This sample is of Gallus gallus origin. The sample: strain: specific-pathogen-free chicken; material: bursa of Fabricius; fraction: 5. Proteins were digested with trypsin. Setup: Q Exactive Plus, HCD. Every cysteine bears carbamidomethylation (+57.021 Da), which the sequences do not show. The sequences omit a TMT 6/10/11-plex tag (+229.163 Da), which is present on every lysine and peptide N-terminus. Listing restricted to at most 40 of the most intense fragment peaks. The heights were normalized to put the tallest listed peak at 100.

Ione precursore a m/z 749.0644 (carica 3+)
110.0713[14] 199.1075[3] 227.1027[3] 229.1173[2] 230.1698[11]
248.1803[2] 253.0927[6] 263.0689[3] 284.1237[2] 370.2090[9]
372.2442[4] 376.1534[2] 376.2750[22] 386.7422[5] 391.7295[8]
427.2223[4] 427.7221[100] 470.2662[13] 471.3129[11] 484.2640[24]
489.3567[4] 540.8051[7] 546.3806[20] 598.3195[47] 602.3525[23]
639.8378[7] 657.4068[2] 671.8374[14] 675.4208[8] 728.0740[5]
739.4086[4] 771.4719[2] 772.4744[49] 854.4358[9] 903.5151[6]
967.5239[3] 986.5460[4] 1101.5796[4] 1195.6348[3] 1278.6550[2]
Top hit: AAVMHDILDM(ox)MPEGIK (prob. 0.99)
Monoisotopic mass: 2244.1722 Da | Matched intensity: 93% | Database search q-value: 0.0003 | From protein: Pre-mRNA-processing-splicing factor 8 (PRPF8, A0A8V1ACE0) | Residues: 723-738 | Species: Gallus gallus
Fragment annotation:
* 376.2750 = y_1
* 489.3567 = y_2
* 546.3806 = y_3
* 675.4208 = y_4
* 772.4744 = y_5
* 386.7422 = y_5^2
* 903.5151 = y_6
* 1278.6550 = y_9
* 639.8378 = y_9^2
* 372.2442 = b_2
* 471.3129 = b_3
* 602.3525 = b_4
* 739.4086 = b_5
* 370.2090 = b_5^2
* 854.4358 = b_6
* 427.7221 = b_6^2
* 967.5239 = b_7
* 484.2640 = b_7^2
* 540.8051 = b_8^2
* 1195.6348 = b_9
* 598.3195 = b_9^2
* 671.8374 = b_10^2
* 657.4068 = y_4-H2O
* 986.5460 = y_7-CH4SO
* 1101.5796 = y_8-CH4SO
* 199.1075 = int. PE-CO
* 227.1027 = int. PE
* 229.1173 = int. DI
* 253.0927 = int. HD
* 263.0689 = int. DM(ox)
* 284.1237 = int. PEG
* 376.1534 = int. LDM(ox)
* 110.0713 = Imm-H
* 230.1698 = intact tag